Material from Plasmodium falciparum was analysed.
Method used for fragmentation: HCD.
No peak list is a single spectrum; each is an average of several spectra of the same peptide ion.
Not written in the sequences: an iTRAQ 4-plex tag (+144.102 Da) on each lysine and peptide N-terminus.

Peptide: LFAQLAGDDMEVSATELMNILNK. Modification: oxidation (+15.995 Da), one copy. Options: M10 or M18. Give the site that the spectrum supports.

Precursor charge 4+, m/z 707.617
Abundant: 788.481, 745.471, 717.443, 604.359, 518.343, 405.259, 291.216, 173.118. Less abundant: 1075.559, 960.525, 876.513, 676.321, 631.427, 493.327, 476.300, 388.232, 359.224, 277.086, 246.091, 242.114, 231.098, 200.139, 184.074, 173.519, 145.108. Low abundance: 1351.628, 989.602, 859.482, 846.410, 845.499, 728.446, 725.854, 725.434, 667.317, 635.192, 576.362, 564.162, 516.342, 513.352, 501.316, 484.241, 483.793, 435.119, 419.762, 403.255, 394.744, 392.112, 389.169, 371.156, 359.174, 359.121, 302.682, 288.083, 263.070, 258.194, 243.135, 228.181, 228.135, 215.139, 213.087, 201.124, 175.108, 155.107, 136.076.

Assigned site M10: LFAQLAGDDM(+15.99)EVSATELMNILNK. On the basis of y6 at 876.513, y7 at 989.602 and b11 at 1351.628, the site that fits is M10, not M18.

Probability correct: 99%
Assignments: 291.216 (y1), 518.343 (y3), 631.427 (y4), 745.471 (y5), 876.513 (y6), 989.602 (y7), 258.194 (b1), 405.259 (b2), 476.300 (b3), 604.359 (b4), 717.443 (b5), 788.481 (b6), 845.499 (b7), 960.525 (b8), 1075.559 (b9), 1351.628 (b11), 388.232 (y2-NH3), 501.316 (y3-NH3), 728.446 (y5-NH3), 859.482 (y6-NH3), 576.362 (a4), 200.139 (internal-NI-CO), 213.087 (internal-TE-H2O), 215.139 (internal-EL-CO), 228.135 (internal-NI), 231.098 (internal-TE), 243.135 (internal-EL), 246.091 (internal-MN), 263.070 (internal-DM(+15.99)), 277.086 (internal-M(+15.99)E), 288.083 (internal-GDD), 359.121 (internal-AGDD), 359.174 (internal-LMN), 389.169 (internal-SATE), 392.112 (internal-DM(+15.99)E), 435.119 (internal-GDDM(+15.99)), 145.108 (whole tag)